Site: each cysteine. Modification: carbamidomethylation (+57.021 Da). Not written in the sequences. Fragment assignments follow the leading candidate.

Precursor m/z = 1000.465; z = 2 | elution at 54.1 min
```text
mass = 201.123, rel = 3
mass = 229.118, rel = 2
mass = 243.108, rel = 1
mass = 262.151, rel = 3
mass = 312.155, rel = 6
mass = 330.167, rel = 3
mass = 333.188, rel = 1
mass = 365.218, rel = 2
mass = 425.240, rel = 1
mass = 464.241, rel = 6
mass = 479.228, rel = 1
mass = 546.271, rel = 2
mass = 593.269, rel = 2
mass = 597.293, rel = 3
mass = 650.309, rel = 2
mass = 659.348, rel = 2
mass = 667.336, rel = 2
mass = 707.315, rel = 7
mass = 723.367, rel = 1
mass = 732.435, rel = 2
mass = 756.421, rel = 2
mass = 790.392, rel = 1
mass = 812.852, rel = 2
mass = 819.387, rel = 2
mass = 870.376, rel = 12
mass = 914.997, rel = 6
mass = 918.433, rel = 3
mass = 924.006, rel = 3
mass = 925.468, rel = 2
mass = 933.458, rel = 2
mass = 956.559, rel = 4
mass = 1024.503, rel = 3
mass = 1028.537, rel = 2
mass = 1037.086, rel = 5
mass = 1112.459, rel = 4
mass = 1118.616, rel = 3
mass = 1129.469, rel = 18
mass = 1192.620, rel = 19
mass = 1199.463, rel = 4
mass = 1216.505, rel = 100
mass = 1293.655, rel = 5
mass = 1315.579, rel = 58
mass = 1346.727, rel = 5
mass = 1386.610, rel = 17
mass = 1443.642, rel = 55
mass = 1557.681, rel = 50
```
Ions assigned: 201.123 a2 | 229.118 b2 | 243.108 internal NGA | 262.151 y2 | 312.155 b3-H2O | 330.167 b3 | 333.188 y3 | 425.240 b4-H2O | 593.269 y5 | 597.293 b6-NH3 | 667.336 b7-H2O | 707.315 y6 | 870.376 y7 | 1112.459 y9-NH3 | 1129.469 y9 | 1216.505 y10 | 1315.579 y11 | 1386.610 y12 | 1443.642 y13 | 1557.681 y14
Peptide call: DLTLNGAVSQMYNEMASR [0.99]
PTMs: none | Chemical formula: C82H134N24O30S2 | Monoisotopic mass: 1998.9139 Da | Matched intensity: 79% | Backbone bonds with an ion: 13 of 17 | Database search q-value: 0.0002

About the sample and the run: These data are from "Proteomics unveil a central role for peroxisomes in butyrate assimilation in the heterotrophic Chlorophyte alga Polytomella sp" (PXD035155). The sample originates from Polytomella sp. SAG 198.80. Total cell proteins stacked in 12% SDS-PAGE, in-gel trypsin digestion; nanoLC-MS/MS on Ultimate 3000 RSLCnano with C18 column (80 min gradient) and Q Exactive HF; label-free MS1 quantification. Conditions of this sample: strain: SAG 198.80; material: cells; medium: HBP medium with butyrate (1 gC/L); time: exponential growth phase. The proteins were cleaved with trypsin. The data come from Q Exactive HF.